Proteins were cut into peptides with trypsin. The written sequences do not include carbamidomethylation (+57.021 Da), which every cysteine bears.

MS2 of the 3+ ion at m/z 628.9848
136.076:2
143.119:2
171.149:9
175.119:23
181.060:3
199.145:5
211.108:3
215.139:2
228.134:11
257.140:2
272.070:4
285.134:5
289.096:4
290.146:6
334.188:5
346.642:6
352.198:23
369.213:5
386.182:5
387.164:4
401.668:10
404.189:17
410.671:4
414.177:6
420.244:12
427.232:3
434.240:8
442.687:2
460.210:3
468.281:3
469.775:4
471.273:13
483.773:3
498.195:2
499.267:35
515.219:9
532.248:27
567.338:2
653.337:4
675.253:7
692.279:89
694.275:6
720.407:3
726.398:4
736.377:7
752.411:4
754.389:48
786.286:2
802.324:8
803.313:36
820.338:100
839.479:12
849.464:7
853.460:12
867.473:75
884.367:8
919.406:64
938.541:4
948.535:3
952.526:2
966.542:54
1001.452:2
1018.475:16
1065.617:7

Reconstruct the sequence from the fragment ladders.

The precursor ion (m/z 628.9848, charge 3+) has a neutral mass of 1883.933 Da.

The y-ion series, read from the C-terminus, with a start of 19.018 (water plus a proton):
y1 175.119: +156.101 = R
y2 290.146: +115.027 = D
y3 404.189: +114.043 = N
y4 532.248: +128.059 = Q
y5 692.279: +160.031 = C(+57.02)
y6 820.338: +128.059 = Q
y7 919.406: +99.068 = V
y8 1018.475: +99.069 = V
What is left from the last y ion to MH+: 866.46 = an unresolved gap

b series from the N-terminal end, starting value H+ (1.007):
b2 215.139: +214.132 = a gap, perhaps L/I + T
b3 352.198: +137.059 = H
b4 499.267: +147.069 = F
b 754.389: +255.122 = an unresolved gap
b 867.473: +113.084 = L/I
b 966.542: +99.069 = V
b 1065.617: +99.075 = V

So far the sequence reads [214.132]HF[255.122]LVVQCQNDR, with masses in place of the unread parts. Leu and Ile weigh the same, so both are written L.

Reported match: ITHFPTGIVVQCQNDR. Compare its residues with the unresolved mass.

214.132: IT, 214.132 by calculation
255.122: PTG, 255.122 by calculation
Peptide mass: 1883.931 Da (calculated).

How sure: 99%
Fragment matches:
| m/z | ion |
|---|---|
| 171.149 | int(VV-28) |
| 175.119 | y1 |
| 199.145 | int(VV) |
| 215.139 | b2 |
| 228.134 | int(VQ) |
| 257.140 | int(HF-28) |
| 285.134 | int(HF) |
| 289.096 | int(QC) |
| 290.146 | y2 |
| 334.188 | b3-18 |
| 346.642 | y5^2+ |
| 352.198 | b3 |
| 369.213 | int(PTGI) |
| 386.182 | y3-18 |
| 387.164 | y3-17 |
| 401.668 | y6-18^2+ |
| 404.189 | y3 |
| 410.671 | y6^2+ |
| 434.240 | b8^2+ |
| 460.210 | y7^2+ |
| 468.281 | int(PTGIV) |
| 471.273 | a4 |
| 483.773 | b9^2+ |
| 499.267 | b4 |
| 515.219 | y4-17 |
| 532.248 | y4 |
| 675.253 | y5-17 |
| 692.279 | y5 |
| 726.398 | a7 |
| 736.377 | b7-18 |
| 754.389 | b7 |
| 802.324 | y6-18 |
| 803.313 | y6-17 |
| 820.338 | y6 |
| 839.479 | a8 |
| 849.464 | b8-18 |
| 867.473 | b8 |
| 919.406 | y7 |
| 938.541 | a9 |
| 948.535 | b9-18 |
| 966.542 | b9 |
| 1001.452 | y8-17 |
| 1018.475 | y8 |
| 1065.617 | b10 |